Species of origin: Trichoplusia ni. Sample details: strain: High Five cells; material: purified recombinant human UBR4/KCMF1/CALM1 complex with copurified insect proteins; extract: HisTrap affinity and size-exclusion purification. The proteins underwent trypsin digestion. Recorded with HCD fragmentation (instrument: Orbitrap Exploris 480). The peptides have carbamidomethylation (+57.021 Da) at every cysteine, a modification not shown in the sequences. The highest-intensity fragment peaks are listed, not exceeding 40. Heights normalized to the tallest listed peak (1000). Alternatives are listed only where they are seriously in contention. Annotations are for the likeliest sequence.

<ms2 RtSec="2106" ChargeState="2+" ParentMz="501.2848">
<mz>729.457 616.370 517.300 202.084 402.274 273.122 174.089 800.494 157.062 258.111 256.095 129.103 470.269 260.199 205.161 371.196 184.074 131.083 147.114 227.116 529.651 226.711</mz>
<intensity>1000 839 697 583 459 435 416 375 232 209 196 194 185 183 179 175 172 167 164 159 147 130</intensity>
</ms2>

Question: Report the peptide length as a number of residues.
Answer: It has 10 residues.

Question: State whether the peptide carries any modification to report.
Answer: None to report.

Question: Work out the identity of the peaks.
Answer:
147.114,y1 +K
260.199,y2 +L
402.274,y4 +AA
517.300,y5 +D
616.370,y6 +V
729.457,y7 +L
800.494,y8 +A
202.084,b2 +NS
273.122,b3 +A
129.103,y1-H2O
184.074,b2-H2O
256.095,b3-NH3
174.089,a2
258.111,internal DAA
371.196,internal DAAL

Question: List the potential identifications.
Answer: NSALVDAALK (99%)

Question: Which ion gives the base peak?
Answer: That's y7 at m/z 729.457, in other words the last 7 residues (LVDAALK), charge 1+.

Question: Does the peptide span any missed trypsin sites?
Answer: No site was missed.

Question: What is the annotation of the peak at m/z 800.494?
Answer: Ion: y8. m/z: 800.494. Corresponds to the last 8 residues (ALVDAALK), charge 1+.